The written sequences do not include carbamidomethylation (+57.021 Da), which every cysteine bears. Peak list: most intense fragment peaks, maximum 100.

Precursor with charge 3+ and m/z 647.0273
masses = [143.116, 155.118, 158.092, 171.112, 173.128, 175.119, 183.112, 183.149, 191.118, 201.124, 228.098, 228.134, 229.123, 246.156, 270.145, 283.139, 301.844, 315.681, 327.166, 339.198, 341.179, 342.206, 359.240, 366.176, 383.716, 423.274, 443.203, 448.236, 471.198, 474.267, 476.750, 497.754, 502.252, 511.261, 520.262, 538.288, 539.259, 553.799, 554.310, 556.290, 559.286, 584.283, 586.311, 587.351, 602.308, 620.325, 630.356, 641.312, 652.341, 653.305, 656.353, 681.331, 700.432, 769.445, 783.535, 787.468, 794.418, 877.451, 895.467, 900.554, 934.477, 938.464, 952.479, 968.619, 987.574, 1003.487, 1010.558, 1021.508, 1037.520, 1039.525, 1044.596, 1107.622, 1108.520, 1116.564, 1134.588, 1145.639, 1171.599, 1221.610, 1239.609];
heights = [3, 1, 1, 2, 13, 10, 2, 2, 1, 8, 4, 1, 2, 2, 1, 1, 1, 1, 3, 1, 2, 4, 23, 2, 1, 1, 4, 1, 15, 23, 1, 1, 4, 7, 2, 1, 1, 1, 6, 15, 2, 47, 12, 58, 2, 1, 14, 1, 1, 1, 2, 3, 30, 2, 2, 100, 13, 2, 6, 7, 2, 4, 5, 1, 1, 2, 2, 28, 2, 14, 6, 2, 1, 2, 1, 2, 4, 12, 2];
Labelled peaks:
y1-NH3	158.092
internal SI-CO	173.128
y1	175.119
internal SI-H2O	183.112
a2	191.118
internal SI	201.124
y4-NH3 2+	229.123
y2	246.156
y6-NH3 2+	342.206
y3	359.240
internal DHI	366.176
a4	443.203
b8 2+	448.236
b4	471.198
y4	474.267
b9 2+	476.750
b10-H2O 2+	511.261
b10 2+	520.262
a5	556.290
b5	584.283
y5	587.351
b12 2+	620.325
b6	681.331
y6	700.432
y7-H2O	769.445
y7	787.468
b7	794.418
b8-H2O	877.451
b8	895.467
y8	900.554
b9-H2O	934.477
b9	952.479
y9	987.574
b10-H2O	1021.508
b10	1039.525
y10	1044.596
b11-H2O	1134.588
y11	1145.639
b12-H2O	1221.610
Top hit: AFDHIPLTGSISIIDLAR, confident, 99%
PTMs: none
Molecular formula: C88H143N23O26
Explained intensity: 83%
Bond coverage: 14 of 17
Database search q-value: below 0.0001
Protein match: O-methyltransferase C-terminal domain-containing protein (SMACR_07609, A0A8S8ZZM5)
Location: 174-191
Taxon: Sordaria macrospora
Order not fixed by the main ion series: A1-H4

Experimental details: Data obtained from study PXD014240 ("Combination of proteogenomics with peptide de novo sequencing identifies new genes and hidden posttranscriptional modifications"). Source organism: Sordaria macrospora. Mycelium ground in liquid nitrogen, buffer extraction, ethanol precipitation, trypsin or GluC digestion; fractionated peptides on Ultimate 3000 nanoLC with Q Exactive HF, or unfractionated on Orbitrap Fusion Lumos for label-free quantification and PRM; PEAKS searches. Sample details: strain: R19027 (wild type); genotype: wild type; genome: PRJNA391581; material: mycelium; time: 7 days; medium: BMM liquid medium; method: trypsin digestion, pH 8. enzyme=trypsin.